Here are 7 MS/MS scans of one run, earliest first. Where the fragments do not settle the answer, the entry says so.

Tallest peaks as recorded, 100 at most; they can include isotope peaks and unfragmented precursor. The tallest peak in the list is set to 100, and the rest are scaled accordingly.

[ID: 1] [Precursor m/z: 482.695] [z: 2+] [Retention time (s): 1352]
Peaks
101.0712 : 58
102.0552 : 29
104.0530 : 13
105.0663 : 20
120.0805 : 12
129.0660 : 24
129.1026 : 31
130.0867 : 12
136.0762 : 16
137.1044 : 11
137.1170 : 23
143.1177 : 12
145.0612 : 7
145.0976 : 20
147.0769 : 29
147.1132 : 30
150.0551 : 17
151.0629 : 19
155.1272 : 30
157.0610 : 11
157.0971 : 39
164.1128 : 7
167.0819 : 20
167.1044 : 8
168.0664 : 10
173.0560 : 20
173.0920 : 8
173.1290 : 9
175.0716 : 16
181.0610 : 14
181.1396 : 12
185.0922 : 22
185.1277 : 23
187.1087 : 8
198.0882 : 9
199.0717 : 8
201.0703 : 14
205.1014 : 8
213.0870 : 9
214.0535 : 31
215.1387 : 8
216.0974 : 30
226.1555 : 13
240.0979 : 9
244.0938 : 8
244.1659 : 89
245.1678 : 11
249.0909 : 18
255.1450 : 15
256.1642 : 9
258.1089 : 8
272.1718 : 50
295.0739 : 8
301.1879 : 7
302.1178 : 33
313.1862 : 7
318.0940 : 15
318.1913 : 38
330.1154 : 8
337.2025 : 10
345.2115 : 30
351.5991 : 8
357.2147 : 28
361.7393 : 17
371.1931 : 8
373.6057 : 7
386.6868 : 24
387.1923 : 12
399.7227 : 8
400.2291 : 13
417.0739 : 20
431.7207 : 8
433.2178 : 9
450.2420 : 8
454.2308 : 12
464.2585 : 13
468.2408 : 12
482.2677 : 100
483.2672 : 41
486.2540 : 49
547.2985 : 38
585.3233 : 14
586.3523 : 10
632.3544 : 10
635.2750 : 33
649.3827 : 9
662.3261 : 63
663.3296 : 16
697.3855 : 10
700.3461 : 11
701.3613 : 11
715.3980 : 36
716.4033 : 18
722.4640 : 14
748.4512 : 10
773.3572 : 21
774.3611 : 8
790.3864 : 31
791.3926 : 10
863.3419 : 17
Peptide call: TC[+125.0477]SDDYK[+8.0142]
Certainty: likely, 70%
Runners-up: anything else (long shot, 30%)
Precursor neutral mass: 963.375 Da
Annotation: y1 at 155.1272 | y2 at 318.1913 | y3 at 433.2178 | y5 at 635.2750 | y6 at 863.3419 | b2 at 330.1154 | y1-H2O at 137.1170 | a2 at 302.1178 | Imm-Y at 136.0762

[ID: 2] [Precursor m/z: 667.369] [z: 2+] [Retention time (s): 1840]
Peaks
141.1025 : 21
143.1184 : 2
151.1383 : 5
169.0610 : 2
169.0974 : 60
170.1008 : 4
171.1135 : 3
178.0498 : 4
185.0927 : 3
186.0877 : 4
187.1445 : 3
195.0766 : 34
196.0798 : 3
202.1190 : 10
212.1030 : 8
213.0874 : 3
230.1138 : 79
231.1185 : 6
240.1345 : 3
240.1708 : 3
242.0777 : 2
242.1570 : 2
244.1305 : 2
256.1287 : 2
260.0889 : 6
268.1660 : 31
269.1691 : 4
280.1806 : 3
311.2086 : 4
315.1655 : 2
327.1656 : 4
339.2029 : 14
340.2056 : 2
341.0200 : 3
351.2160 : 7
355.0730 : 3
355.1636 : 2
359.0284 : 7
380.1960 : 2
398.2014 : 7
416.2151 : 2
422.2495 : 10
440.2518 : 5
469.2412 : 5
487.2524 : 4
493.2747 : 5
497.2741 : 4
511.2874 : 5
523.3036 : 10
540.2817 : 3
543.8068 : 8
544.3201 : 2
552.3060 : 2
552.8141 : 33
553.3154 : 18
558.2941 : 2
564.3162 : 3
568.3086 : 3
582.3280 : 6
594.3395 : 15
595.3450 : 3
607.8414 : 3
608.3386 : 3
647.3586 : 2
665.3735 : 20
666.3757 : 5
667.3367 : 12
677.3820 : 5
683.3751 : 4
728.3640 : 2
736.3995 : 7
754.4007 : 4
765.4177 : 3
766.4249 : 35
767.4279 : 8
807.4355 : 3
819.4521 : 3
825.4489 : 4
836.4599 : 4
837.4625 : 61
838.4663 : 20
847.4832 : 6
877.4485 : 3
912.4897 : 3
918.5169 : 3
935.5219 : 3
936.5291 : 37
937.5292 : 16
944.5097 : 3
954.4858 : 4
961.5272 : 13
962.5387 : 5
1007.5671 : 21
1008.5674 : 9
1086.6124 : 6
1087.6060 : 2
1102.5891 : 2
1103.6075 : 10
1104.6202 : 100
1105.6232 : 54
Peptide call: TQPAVATAATAAEK(+4)
Certainty: near certain, 99%
Theoretical neutral mass: 1332.7187 Da | Source protein: Methyl-CpG-binding protein 2 (MECP2, P51608) | Precursor neutral mass: 1332.723 Da
Annotation: y1 at 151.1383 | y2 at 280.1806 | y3 at 351.2160 | y5 at 523.3036 | y6 at 594.3395 | y7 at 665.3735 | y8 at 766.4249 | y9 at 837.4625 | y10 at 936.5291 | y11 at 1007.5671 | y12 at 1104.6202 | y12(2+) at 552.8141 | b2 at 230.1138 | b3 at 327.1656 | b4 at 398.2014 | b5 at 497.2741 | b6 at 568.3086 | y9-H2O at 819.4521 | y10-H2O at 918.5169 | y12-H2O at 1086.6124 | y12-H2O(2+) at 543.8068 | y13-H2O(2+) at 607.8414 | b2-H2O at 212.1030 | b2-NH3 at 213.0874 | b4-H2O at 380.1960 | a2 at 202.1190 | int PA-CO at 141.1025 | int AV-CO at 143.1184 | int PA at 169.0974 | int AV at 171.1135 | int ATA at 244.1305 | int PAV at 268.1660 | int ATAA at 315.1655 | int PAVA at 339.2029 | int PAVAT at 440.2518 | int PAVATA at 511.2874 | int PA M+1 at 170.1008 | b2 M+1 at 231.1185 | int PAV M+1 at 269.1691 | int PAVA M+1 at 340.2056 | y12(2+) M+1 at 553.3154 | y6 M+1 at 595.3450 | y13-H2O(2+) M+1 at 608.3386 | y7 M+1 at 666.3757 | y8 M+1 at 767.4279 | y9 M+1 at 838.4663 | y10 M+1 at 937.5292 | y11 M+1 at 1008.5674 | y12 M+1 at 1105.6232

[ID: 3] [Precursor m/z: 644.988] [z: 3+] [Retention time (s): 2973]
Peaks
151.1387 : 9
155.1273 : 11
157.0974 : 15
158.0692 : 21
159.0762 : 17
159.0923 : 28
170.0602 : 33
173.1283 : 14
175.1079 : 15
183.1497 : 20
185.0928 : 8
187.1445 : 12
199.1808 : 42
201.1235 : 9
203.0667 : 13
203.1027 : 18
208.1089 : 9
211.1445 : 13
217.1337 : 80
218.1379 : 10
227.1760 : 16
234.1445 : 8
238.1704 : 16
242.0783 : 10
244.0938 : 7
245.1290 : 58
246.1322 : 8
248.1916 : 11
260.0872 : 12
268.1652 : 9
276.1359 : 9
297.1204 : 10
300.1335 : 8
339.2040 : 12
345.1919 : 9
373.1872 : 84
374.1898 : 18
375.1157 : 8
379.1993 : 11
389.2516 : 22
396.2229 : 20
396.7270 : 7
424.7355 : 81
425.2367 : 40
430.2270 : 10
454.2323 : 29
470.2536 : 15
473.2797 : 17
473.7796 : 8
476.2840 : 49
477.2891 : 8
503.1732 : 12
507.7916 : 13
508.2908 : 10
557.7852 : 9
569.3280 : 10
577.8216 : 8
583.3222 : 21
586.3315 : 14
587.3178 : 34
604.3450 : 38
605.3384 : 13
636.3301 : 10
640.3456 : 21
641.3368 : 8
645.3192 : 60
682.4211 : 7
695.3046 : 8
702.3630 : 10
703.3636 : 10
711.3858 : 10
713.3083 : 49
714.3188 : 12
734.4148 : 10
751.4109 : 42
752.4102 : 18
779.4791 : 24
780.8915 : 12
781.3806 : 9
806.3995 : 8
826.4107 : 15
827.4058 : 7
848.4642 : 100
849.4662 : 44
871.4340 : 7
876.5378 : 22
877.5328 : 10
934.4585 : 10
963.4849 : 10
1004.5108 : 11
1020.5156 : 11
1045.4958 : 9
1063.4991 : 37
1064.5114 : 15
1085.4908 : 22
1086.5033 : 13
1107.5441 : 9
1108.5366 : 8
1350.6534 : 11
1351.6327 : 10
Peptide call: PFQPLGADSGDPFQSK(gg)K
Certainty: likely, 75%
Runners-up: PFQPLGADSGDPFQSKK(gg) (long shot, 25%)
Source protein: Epidermal growth factor receptor substrate 15-like 1 (EPS15L1, Q9UBC2) | Precursor neutral mass: 1931.942 Da
Annotation for the first candidate: y2 at 389.2516 | y3 at 476.2840 | y4 at 604.3450 | y5 at 751.4109 | y6 at 848.4642 | y6(2+) at 424.7355 | y7 at 963.4849 | y8 at 1020.5156 | y9 at 1107.5441 | y14(2+) at 780.8915 | b2 at 245.1290 | b3 at 373.1872 | b5 at 583.3222 | b6 at 640.3456 | b7 at 711.3858 | b8 at 826.4107 | b11 at 1085.4908 | y4-H2O at 586.3315 | y4-NH3 at 587.3178 | a2 at 217.1337 | a3 at 345.1919 | int PL-CO at 183.1497 | int DS at 203.0667 | int PL at 211.1445 | int DSG-H2O at 242.0783 | int GAD at 244.0938 | int DSG at 260.0872 | int PLG at 268.1652 | int FQ at 276.1359 | int QPL at 339.2040 | int DSGD at 375.1157 | int QPLG at 396.2229 | int PLGAD at 454.2323 | int PFQSK(gg) at 702.3630 | a2 M+1 at 218.1379 | b2 M+1 at 246.1322 | b3 M+1 at 374.1898 | y6(2+) M+1 at 425.2367 | y3 M+1 at 477.2891 | y5 M+1 at 752.4102 | y6 M+1 at 849.4662 | b11 M+1 at 1086.5033

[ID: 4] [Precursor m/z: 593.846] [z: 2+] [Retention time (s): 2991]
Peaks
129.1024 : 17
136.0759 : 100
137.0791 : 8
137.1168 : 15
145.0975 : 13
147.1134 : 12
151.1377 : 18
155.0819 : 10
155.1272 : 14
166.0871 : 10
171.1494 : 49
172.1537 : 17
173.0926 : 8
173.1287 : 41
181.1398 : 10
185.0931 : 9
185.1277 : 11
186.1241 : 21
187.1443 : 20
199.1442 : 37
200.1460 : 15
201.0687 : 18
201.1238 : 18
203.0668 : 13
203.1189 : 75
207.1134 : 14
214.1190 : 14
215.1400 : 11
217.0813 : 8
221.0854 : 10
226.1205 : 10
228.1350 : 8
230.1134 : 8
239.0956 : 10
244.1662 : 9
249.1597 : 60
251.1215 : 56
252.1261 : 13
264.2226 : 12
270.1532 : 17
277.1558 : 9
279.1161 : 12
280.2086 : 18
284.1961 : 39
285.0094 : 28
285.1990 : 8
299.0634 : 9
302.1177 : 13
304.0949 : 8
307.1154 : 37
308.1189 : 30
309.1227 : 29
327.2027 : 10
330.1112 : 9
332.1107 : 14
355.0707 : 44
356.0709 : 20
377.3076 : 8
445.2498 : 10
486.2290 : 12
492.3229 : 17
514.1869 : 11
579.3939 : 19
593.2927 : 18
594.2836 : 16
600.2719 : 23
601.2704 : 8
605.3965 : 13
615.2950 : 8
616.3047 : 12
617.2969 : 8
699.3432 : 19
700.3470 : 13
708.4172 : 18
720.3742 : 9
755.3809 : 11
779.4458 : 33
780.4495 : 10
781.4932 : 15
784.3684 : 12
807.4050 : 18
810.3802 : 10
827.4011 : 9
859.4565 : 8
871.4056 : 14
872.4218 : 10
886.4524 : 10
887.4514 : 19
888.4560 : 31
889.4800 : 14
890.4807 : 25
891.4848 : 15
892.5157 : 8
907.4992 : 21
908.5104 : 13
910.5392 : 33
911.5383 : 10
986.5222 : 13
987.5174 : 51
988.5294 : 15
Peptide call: YIETTPLTIK(+8)
Certainty: toss-up, 45%
Runners-up: anything else (toss-up, 55%)
Precursor neutral mass: 1185.677 Da
Annotation: y1 at 155.1272 | y5 at 579.3939 | y7 at 781.4932 | y8 at 910.5392 | b2 at 277.1558 | y1-H2O at 137.1168 | y8-H2O at 892.5157 | a2 at 249.1597 | Imm-Y at 136.0759 | Imm-Y M+1 at 137.0791 | y8 M+1 at 911.5383

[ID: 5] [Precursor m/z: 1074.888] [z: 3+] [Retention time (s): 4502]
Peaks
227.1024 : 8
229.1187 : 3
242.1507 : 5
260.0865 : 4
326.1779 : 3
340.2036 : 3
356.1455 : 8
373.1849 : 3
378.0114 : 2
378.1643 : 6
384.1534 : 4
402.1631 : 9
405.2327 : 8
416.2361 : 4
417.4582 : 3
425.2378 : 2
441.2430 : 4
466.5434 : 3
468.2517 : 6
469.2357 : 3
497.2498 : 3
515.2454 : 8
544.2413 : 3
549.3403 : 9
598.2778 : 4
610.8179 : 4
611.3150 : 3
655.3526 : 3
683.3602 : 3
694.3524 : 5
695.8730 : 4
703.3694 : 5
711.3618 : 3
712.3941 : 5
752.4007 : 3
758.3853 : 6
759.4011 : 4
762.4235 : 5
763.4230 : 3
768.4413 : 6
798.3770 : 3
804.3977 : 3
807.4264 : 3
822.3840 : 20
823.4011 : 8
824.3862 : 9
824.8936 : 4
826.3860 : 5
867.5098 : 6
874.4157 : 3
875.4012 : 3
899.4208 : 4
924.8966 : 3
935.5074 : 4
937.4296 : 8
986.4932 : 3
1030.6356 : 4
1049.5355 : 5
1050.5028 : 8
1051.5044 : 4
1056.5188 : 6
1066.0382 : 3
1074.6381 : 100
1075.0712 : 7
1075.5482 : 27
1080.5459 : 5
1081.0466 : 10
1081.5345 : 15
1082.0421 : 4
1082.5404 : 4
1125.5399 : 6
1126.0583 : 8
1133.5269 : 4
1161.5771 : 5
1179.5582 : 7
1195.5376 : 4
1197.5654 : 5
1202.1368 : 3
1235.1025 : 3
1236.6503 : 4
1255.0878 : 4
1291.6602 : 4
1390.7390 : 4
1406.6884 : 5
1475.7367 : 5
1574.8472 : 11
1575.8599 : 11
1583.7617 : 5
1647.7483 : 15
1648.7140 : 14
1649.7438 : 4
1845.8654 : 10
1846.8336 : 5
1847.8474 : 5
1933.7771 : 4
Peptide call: K(gg)GPAPELQGVEVALAPEELELDPMAM(ox)TQK with an M+1 precursor
Certainty: likely, 65%
Runners-up: K(gg)GPAPELQGVEVALAPEELELDPM(ox)AMTQK with an M+1 precursor (long shot, 25%)
Source protein: Splicing factor 3B subunit 2 (SF3B2, Q13435) | Precursor neutral mass: 3221.642 Da (M+1 peak)
Annotation for the first candidate: y7 at 822.3840 | y8 at 937.4296 | y9 at 1050.5028 | y10 at 1179.5582 | y14 at 1647.7483 | y14(2+) at 824.3862 | y19(2+) at 1066.0382 | b4 at 468.2517 | b6 at 694.3524 | b7 at 807.4264 | b8 at 935.5074 | b11(2+) at 610.8179 | b13 at 1390.7390 | b13(2+) at 695.8730 | b14(2+) at 752.4007 | b15 at 1574.8472 | y7-CH4SO at 758.3853 | y9-CH4SO at 986.4932 | y14-CH4SO at 1583.7617 | int PEE at 356.1455 | int PEELEL at 711.3618 | b11(2+) M+1 at 611.3150 | y14(2+) M+1 at 824.8936 | y9 M+1 at 1051.5044 | b15 M+1 at 1575.8599

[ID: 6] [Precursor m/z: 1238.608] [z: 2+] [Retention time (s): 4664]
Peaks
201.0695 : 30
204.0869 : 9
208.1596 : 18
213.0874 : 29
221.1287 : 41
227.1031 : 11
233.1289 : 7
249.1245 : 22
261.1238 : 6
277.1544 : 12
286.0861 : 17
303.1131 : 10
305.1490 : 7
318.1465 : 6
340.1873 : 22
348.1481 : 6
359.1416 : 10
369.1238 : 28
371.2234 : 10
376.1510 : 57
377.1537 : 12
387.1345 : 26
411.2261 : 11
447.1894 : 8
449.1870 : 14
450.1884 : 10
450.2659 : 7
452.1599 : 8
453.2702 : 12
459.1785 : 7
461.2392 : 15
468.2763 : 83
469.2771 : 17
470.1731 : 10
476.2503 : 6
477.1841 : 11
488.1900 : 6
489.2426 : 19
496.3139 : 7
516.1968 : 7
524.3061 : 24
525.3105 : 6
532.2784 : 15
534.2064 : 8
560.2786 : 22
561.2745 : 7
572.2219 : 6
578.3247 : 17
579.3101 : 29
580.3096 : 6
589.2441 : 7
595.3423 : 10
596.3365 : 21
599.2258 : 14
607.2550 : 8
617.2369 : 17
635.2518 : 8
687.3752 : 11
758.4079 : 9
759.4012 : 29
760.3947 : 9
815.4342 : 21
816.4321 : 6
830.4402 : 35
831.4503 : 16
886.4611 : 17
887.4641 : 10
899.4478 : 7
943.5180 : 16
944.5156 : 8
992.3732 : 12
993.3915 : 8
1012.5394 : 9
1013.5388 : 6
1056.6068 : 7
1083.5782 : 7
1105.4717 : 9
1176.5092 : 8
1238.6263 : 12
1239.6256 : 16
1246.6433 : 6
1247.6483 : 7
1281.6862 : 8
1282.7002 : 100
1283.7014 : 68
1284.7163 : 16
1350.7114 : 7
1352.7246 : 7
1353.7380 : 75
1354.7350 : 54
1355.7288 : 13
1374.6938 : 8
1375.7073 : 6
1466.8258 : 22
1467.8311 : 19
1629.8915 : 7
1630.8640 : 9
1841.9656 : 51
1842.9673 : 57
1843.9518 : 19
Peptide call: TFC[+125.0477]GTPDYIAPEIIAYQPYGK[+4.0251]
Certainty: very likely, 90%
Precursor neutral mass: 2475.201 Da
Annotation: y2 at 208.1596 | y3 at 371.2234 | y4 at 468.2763 | y5 at 596.3365 | y6 at 759.4012 | y7 at 830.4402 | y8 at 943.5180 | y9 at 1056.6068 | y11 at 1282.7002 | y12 at 1353.7380 | y13 at 1466.8258 | y14 at 1629.8915 | y16 at 1841.9656 | b2 at 249.1245 | b3 at 477.1841 | b4 at 534.2064 | b5 at 635.2518 | y4-H2O at 450.2659 | y5-NH3 at 579.3101 | b4-H2O at 516.1968 | b5-H2O at 617.2369 | b9-H2O at 1105.4717 | b10-H2O at 1176.5092 | a2 at 221.1287 | a3 at 449.1870 | a5 at 607.2550 | int PD at 213.0874 | int PE at 227.1031 | int PY-CO at 233.1289 | int PY at 261.1238 | int YI at 277.1544 | int C[+125.0477]G at 286.0861 | int PYG at 318.1465 | int PEI at 340.1873 | int C[+125.0477]GT-H2O at 369.1238 | int PDY at 376.1510 | int C[+125.0477]GT at 387.1345 | int IAPE at 411.2261 | int PEII at 453.2702 | int IAYQ at 476.2503 | int PEIIA at 524.3061 | int PEIIAY at 687.3752 | int PDY M+1 at 377.1537 | y4 M+1 at 469.2771 | int PEIIA M+1 at 525.3105 | y5-NH3 M+1 at 580.3096 | y7 M+1 at 831.4503 | y8 M+1 at 944.5156 | y11 M+1 at 1283.7014 | y12 M+1 at 1354.7350 | y12 M+2 at 1355.7288 | y13 M+1 at 1467.8311 | y16 M+1 at 1842.9673

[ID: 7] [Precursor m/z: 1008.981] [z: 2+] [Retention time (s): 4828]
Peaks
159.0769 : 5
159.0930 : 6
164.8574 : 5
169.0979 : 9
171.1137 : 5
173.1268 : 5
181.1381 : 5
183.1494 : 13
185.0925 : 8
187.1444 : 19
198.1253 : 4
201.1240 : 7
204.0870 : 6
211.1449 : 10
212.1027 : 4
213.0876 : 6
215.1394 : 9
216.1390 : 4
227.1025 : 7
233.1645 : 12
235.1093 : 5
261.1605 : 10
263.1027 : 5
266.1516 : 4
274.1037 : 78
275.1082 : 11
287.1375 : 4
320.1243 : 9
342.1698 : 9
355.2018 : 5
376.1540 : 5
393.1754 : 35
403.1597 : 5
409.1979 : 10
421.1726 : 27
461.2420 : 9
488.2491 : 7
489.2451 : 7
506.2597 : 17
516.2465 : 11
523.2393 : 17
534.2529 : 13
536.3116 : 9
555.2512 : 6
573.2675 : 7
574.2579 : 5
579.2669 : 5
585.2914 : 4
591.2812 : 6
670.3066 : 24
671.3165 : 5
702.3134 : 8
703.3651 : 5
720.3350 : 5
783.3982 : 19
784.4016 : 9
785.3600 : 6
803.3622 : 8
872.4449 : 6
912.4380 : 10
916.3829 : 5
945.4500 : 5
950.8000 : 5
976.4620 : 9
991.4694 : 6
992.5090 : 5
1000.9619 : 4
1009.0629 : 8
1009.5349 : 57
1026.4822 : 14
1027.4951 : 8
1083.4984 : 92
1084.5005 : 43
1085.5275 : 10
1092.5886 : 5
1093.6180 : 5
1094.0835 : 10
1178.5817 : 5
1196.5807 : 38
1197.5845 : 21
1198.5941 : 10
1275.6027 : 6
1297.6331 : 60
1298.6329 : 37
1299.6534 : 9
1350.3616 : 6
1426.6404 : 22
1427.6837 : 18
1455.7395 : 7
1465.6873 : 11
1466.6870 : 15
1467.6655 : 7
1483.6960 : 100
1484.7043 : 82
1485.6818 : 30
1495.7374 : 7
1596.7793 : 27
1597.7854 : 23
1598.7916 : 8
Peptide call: TGDFLGETIGNELFNC[+125.0477]R[+6.0201]
Certainty: very likely, 90%
Source protein: Ubiquitin carboxyl-terminal hydrolase 34 (USP34, Q70CQ2) | Precursor neutral mass: 2015.947 Da
Annotation: y1 at 181.1381 | y2 at 409.1979 | y3 at 523.2393 | y4 at 670.3066 | y5 at 783.3982 | y6 at 912.4380 | y7 at 1026.4822 | y8 at 1083.4984 | y9 at 1196.5807 | y10 at 1297.6331 | y12 at 1483.6960 | y13 at 1596.7793 | b2 at 159.0769 | b3 at 274.1037 | b4 at 421.1726 | b5 at 534.2529 | b6 at 591.2812 | b10 at 991.4694 | y9-H2O at 1178.5817 | y12-H2O at 1465.6873 | y12-NH3 at 1466.6870 | b4-H2O at 403.1597 | b5-H2O at 516.2465 | b6-H2O at 573.2675 | b7-H2O at 702.3134 | b8-H2O at 803.3622 | a4 at 393.1754 | a5 at 506.2597 | int LG at 171.1137 | int TI-CO at 187.1444 | int TI at 215.1394 | int FL-CO at 233.1645 | int DF-CO at 235.1093 | int FL at 261.1605 | int DF at 263.1027 | int GDF at 320.1243 | b3 M+1 at 275.1082 | y5 M+1 at 784.4016 | y8 M+1 at 1084.5005 | y9 M+1 at 1197.5845 | y9 M+2 at 1198.5941 | y10 M+1 at 1298.6329 | y12 M+1 at 1484.7043 | y13 M+1 at 1597.7854 | y13 M+2 at 1598.7916

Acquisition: The specimen is from Homo sapiens. SILAC HAP1 lysates (RIPA, 500 mM NaCl, sonication) pooled 1:1:1, acetone precipitated, trypsin digested; diGly antibody or TiO2 enrichment, SCX fractionation, StageTips; nanoLC C18 55 cm, DDA top15 HCD on Orbitrap. Sample conditions: strain: HAP1; material: cells; dose: 5 µM; time: 4 hours; extract: diGly (ubiquitin remnant) peptide enrichment. Protease for the digest: trypsin. Fragment spectra were generated by HCD and measured on Q Exactive Plus.